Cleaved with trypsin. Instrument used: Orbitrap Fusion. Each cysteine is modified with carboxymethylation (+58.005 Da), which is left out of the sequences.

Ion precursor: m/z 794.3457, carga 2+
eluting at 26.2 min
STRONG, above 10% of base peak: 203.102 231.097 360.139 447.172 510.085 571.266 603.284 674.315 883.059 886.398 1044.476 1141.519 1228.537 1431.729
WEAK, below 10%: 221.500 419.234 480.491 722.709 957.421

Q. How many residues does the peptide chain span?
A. Residue count: 15.

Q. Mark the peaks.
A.
603.284 → y5
674.315 → y6
886.398 → y8
957.421 → y9
1044.476 → y10
1141.519 → y11
571.266 → y11++
1228.537 → y12
231.097 → b2
360.139 → b3
447.172 → b4
203.102 → a2

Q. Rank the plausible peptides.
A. TEESPSAPDAPTCPK
Confidence: very strong
Not ruled out: none found

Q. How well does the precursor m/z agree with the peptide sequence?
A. m/z calculated: 794.3458. Resulting error: -0.1 ppm.

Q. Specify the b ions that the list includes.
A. b2, b3 and b4.

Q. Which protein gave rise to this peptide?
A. Procollagen C-endopeptidase enhancer 1 (PCOLCE, Q15113), residues 306 to 320.

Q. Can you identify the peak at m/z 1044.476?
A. The signal at m/z 1044.476 corresponds to y10, namely the last 10 residues (SAPDAPTCPK), charge 1+.